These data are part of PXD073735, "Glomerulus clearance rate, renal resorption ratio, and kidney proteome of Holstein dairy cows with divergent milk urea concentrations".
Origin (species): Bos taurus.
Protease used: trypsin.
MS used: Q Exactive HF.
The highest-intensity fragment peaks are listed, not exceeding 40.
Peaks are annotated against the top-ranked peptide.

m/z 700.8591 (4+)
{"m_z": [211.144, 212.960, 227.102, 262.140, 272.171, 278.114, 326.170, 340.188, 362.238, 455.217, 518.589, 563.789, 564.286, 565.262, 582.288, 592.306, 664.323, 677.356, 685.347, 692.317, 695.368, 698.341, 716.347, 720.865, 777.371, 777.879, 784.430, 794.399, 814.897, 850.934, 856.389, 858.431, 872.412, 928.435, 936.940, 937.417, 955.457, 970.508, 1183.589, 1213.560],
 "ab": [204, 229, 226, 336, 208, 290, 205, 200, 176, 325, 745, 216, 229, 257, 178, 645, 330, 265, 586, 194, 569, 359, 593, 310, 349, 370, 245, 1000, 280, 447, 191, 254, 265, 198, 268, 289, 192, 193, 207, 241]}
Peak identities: 326.17 = internal PEV | 362.24 = y3 | 565.26 = b5-NH3 | 582.29 = b5 | 664.32 = y11++ | 677.36 = b6-H2O | 695.37 = b6 | 720.87 = y12++ | 784.43 = y7 | 794.40 = y13++ | 850.93 = y14++ | 858.43 = b7 | 955.46 = b8-NH3 | 970.51 = y8
Possible peptides: {"QQPEVLYNQIFINNEWHDAVSKK": "very likely"}
Molecular formula: C127H190N34O38 | Calculated mass: 2799.3980 Da | Error: +3.3 ppm | Protein match: Aldehyde dehydrogenase, mitochondrial (ALDH2, P20000) | Precursor neutral mass: 2799.407 Da | Specificity: one end was not made by the enzyme | Residues the ladder does not order: Q1-V5, N8-Q9, N13-E15, H17-V20, S21-K23